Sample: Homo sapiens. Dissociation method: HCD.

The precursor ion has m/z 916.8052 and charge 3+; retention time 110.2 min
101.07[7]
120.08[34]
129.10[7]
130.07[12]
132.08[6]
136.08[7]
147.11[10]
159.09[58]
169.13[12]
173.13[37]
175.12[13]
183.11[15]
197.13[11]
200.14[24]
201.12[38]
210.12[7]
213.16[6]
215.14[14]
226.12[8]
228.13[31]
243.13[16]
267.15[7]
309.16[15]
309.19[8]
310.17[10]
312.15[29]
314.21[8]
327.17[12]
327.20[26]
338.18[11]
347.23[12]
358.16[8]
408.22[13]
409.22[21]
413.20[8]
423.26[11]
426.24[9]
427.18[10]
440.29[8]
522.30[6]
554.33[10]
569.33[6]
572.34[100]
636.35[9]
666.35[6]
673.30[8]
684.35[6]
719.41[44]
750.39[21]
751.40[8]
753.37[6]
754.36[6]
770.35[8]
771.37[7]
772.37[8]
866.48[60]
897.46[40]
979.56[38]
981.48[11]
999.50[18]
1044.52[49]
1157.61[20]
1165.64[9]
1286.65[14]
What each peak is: y1 +K at 147.11; y3 +TV at 347.23; y6 +PGA at 572.34; y7 +F at 719.41; y8 +F at 866.48; y9 +L at 979.56; y10 +W at 1165.64; b2 +QV at 228.13; b3 +V at 327.20; b4 +L at 440.29; b5 +E at 569.33; b6 +D at 684.35; b9 +SLD at 999.50; y1-18 at 129.10; y4-17(2+) at 201.12; y6-18 at 554.33; b2-18 at 210.12; b3-18 at 309.19; b3-17 at 310.17; b4-17 at 423.26; b6-18 at 666.35; b7-17 at 754.36; b9-18 at 981.48; a1 at 101.07; a2 at 200.14; internal PV-28 at 169.13; internal PV at 197.13; internal VL at 213.16; internal LE-28 at 215.14; internal PGA at 226.12; internal LE at 243.13; internal DPV at 312.15; internal PGAT at 327.17; internal LED at 358.16; internal SLDP at 413.20; internal PGATV at 426.24; internal DPVD at 427.18; immonium F at 120.08; immonium W at 159.09
Match: QVVLEDSLDPVDTGNWLFFPGATVK at M+1
Estimated confidence: very likely
Next best: -
Modified residues: none | Chemical formula: C127H191N29O39 | Share of listed intensity explained: 67% | Source protein: Reelin (RELN, P78509) | Location: 357-381 | Species: Homo sapiens | Observed mass: 2747.394 Da (M+1 peak) | Order not fixed by the main ion series: Q1-V2, S7-D9, P10-N15, P20-A22, T23-V24